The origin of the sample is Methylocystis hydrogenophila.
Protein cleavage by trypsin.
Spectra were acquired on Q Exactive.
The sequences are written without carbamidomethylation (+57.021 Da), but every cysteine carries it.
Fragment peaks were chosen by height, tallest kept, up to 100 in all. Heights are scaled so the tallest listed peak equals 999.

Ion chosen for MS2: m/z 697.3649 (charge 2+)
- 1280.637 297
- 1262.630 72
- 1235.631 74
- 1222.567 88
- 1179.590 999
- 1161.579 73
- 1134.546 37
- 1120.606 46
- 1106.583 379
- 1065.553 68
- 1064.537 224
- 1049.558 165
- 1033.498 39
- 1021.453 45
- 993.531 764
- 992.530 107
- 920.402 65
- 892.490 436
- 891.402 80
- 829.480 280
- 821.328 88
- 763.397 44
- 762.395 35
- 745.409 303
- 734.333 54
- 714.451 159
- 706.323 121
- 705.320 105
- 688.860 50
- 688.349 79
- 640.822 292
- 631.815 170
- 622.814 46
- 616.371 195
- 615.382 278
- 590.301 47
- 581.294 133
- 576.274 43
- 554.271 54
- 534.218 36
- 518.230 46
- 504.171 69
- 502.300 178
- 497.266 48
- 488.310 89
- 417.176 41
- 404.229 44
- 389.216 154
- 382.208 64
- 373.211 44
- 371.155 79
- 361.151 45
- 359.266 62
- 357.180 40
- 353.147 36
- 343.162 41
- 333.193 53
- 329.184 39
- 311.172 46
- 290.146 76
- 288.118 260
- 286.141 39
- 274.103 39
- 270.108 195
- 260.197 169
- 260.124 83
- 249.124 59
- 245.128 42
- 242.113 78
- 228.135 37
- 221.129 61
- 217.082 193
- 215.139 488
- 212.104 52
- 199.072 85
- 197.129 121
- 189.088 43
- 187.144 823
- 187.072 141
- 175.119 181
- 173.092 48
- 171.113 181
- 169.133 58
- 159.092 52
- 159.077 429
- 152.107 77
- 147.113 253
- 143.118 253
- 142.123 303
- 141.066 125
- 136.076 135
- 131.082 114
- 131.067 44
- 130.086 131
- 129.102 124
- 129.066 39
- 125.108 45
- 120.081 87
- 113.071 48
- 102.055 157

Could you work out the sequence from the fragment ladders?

With m/z 697.3649 and charge 2+, the precursor has a neutral mass of 1392.715 Da.

y fragments, read from the C-terminus, starting with one water and one proton (19.018):
y1 147.113: +128.095 = K
y2 260.197: +113.084 = L/I
y3 359.266: +99.069 = V
y4 488.310: +129.044 = E
y5 616.371: +128.061 = Q
y6 745.409: +129.038 = E
y8 993.531: +248.122 = perhaps F + T (order unknown)
y10 1179.590: +186.059 = perhaps A + D, or E + G (order unknown)
y11 1280.637: +101.047 = T
The gap from the last y ion to the whole peptide (MH+) is 113.09, which corresponds to L/I

We read the b series from the N-terminus, starting from a proton (1.007):
b2 215.139: +214.132 = perhaps L/I + T (order unknown)
b ion 1134.546: +919.407 = an open gap
Remainder from the last b ion to MH+ minus water: 241.17 = perhaps K + L/I (order unknown)

Sequence with mass gaps: LT{186.059}{248.122}EQEVLK. Read L as L or I.

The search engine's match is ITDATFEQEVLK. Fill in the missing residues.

Gap 186.059 -> DA (186.064)
Gap 248.122 -> TF (248.116)
The peptide's calculated mass is 1392.714 Da.

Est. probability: 99%
Annotated peaks: 102.055 is immonium E, 120.081 is immonium F, 129.102 is y1-H2O, 130.086 is y1-NH3, 147.113 is y1, 159.077 is int. DA-CO, 173.092 is int. AT, 187.072 is int. DA, 187.144 is a2, 189.088 is int. TD-CO, 197.129 is b2-H2O, 199.072 is int. TD-H2O, 215.139 is b2, 217.082 is int. TD, 221.129 is int. TF-CO, 249.124 is int. TF, 260.197 is y2, 270.108 is int. TDA-H2O, 288.118 is int. TDA, 357.180 is int. QEV, 359.266 is y3, 373.211 is y6^2, 488.310 is y4, 497.266 is y8^2, 534.218 is int. FEQE, 581.294 is y10-H2O^2, 590.301 is y10^2, 616.371 is y5, 631.815 is y11-H2O^2, 640.822 is y11^2, 688.860 is p-NH3^2, 745.409 is y6, 993.531 is y8, 1134.546 is b10, 1161.579 is y10-H2O, 1179.590 is y10, 1262.630 is y11-H2O, 1280.637 is y11
Probable second peptide in the scan: GLGTATWEGDAWK, charge 2, m/z 696.33; its peaks: 171.113 is b2, 228.135 is b3, 329.184 is b4, 333.193 is y2, 404.229 is y3, 705.320 is y6, 891.402 is y7